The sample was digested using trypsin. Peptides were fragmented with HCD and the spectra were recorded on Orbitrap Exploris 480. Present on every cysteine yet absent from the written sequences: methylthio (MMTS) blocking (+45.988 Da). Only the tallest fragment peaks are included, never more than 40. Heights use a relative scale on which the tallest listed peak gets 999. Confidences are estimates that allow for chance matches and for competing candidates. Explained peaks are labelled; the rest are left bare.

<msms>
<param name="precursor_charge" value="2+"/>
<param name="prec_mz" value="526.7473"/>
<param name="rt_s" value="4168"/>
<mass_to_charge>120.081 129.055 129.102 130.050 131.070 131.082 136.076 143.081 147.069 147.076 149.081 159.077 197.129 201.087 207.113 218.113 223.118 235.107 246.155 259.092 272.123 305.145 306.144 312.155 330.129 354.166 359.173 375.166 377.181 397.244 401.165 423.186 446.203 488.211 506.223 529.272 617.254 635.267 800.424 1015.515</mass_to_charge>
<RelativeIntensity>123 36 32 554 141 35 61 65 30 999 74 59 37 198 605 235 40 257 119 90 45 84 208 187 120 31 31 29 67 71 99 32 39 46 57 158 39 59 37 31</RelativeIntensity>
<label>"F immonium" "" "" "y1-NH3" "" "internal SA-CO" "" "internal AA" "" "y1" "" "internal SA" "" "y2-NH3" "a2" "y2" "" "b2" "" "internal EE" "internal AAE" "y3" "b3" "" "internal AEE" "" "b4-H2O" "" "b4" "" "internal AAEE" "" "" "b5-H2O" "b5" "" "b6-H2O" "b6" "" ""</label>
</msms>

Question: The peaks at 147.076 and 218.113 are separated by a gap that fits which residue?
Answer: Here the gap is 71.037, a match for alanine (A) with its residue mass of 71.037.

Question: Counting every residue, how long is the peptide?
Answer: 10 residues long.

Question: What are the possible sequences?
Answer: SFAAEEISAQ
ID confidence: 0.99
Alternative assignments: nothing close

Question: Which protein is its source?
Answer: Uncharacterized protein (AXG93_1409s1230, A0A176WKT2), residues 184 to 193.